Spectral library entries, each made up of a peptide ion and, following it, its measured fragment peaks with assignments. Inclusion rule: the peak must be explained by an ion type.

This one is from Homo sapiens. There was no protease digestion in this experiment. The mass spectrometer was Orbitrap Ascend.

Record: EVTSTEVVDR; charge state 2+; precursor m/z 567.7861
175.119 [145] = y_1
201.124 [483] = a_2
211.108 [63] = b_2-H2O
229.119 [60] = b_2
290.146 [60] = y_2
312.156 [163] = b_3-H2O
350.684 [55] = y_6-H2O 2+
389.215 [161] = y_3
488.283 [239] = y_4
599.313 [30] = y_5-H2O
617.326 [255] = y_5
718.373 [346] = y_6
805.405 [438] = y_7
888.445 [36] = y_8-H2O
906.453 [1000] = y_8
Estimated probability: 99%

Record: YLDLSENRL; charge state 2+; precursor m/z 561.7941
136.076 [665] = immonium Y
249.160 [537] = a_2
277.155 [102] = b_2
392.182 [172] = b_3
402.244 [60] = y_3
531.288 [53] = y_4
618.321 [367] = y_5
731.405 [262] = y_6
828.426 [35] = y_7-H2O
846.432 [1000] = y_7
959.512 [170] = y_8
Estimated probability: 99%

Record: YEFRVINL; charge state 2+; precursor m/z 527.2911
120.081 [858] = immonium F
132.102 [200] = y_1
136.076 [831] = immonium Y
228.134 [129] = y_2-H2O
229.119 [407] = y_2-NH3
246.145 [151] = y_2
265.119 [481] = a_2
293.113 [201] = b_2
596.286 [114] = b_4
695.351 [201] = b_5
761.468 [1000] = y_6
780.441 [93] = a_6
808.442 [522] = b_6
890.510 [330] = y_7
922.482 [263] = b_7
Estimated probability: 99%